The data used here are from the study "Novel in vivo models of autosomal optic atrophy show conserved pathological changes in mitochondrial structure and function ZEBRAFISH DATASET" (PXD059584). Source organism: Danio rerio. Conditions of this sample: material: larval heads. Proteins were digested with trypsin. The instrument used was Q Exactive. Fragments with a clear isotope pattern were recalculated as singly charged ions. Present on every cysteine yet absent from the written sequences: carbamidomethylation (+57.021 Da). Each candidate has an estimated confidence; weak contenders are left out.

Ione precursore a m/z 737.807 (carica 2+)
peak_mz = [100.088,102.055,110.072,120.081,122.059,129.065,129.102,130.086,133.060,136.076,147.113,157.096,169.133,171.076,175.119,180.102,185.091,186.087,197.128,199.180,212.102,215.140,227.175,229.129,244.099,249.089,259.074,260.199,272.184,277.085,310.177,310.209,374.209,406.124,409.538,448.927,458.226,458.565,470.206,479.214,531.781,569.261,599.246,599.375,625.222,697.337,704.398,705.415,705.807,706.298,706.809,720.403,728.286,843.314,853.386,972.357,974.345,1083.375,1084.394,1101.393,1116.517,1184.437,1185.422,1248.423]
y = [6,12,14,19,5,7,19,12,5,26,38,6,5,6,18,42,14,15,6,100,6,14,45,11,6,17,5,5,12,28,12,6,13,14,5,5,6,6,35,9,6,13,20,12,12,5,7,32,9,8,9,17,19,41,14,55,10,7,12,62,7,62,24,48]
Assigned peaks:
y1 147.113
y2 310.177
y3 470.206
y4 599.246
y5 728.286
y6 843.314
y7 972.357
y8 1101.393
y9 1248.423
b2 227.175
b3 374.209
y1-H2O 129.102
y1-NH3 130.086
y8-H2O 1083.375
y8-NH3 1084.394
y9-CH4SO 1184.437
b3-CH4SO 310.209
a2 199.180
precursor-CH4SO 2+ 705.807
M(ox)E-CO internal 249.089
M(ox)E-H2O internal 259.074
M(ox)E internal 277.085
M(ox)EE internal 406.124
immonium E 102.055
immonium Y 136.076
Likeliest peptide: LLM(ox)EEDEECYK (confident, 99%)
Modifications: oxidation on M3
Calculated monoisotopic mass: 1473.6003 Da
Share of listed intensity explained: 63%
Source protein: Large ribosomal subunit protein uL18 (rpl5b, Q6IQB1)
Organism: Danio rerio
Residues whose order the peaks leave open: none